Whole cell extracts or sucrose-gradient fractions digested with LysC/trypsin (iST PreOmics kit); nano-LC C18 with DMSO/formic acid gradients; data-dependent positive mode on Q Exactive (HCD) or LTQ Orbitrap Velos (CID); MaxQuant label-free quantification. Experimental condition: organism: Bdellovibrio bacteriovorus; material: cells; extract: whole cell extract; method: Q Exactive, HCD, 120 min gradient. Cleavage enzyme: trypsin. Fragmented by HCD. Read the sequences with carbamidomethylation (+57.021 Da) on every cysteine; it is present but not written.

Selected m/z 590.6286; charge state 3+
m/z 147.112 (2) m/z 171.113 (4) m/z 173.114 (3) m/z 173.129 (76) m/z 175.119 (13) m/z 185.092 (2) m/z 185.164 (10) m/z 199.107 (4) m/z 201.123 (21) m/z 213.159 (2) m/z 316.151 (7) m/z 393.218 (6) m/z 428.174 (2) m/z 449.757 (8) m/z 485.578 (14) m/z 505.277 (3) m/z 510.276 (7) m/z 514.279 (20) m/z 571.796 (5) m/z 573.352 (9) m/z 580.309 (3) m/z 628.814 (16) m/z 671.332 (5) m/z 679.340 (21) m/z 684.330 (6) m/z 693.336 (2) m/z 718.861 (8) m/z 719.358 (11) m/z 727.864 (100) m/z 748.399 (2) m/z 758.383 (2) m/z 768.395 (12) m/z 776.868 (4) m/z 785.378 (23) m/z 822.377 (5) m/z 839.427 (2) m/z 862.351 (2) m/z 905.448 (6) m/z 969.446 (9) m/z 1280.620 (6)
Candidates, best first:
1. SLDPTNDELPDRIER: confident
Modified residues: none; Monoisotopic mass: 1768.8592 Da; Explained intensity: 84%; Cleavages seen: 10 of 14; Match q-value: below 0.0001; Species: Bdellovibrio bacteriovorus; Observed mass: 1768.864 Da
Interpreted peaks:
175.12: y1
573.35: y4
393.22: y6(2+)
449.76: y7(2+)
514.28: y8(2+)
571.80: y9(2+)
628.81: y10(2+)
679.34: y11(2+)
727.86: y12(2+)
485.58: y12(3+)
785.38: y13(2+)
201.12: b2
316.15: b3
768.40: y6-NH3
505.28: y8-H2O(2+)
718.86: y12-H2O(2+)
719.36: y12-NH3(2+)
776.87: y13-NH3(2+)
173.13: a2
171.11: int. PT-CO
199.11: int. PT
428.17: int. DPTN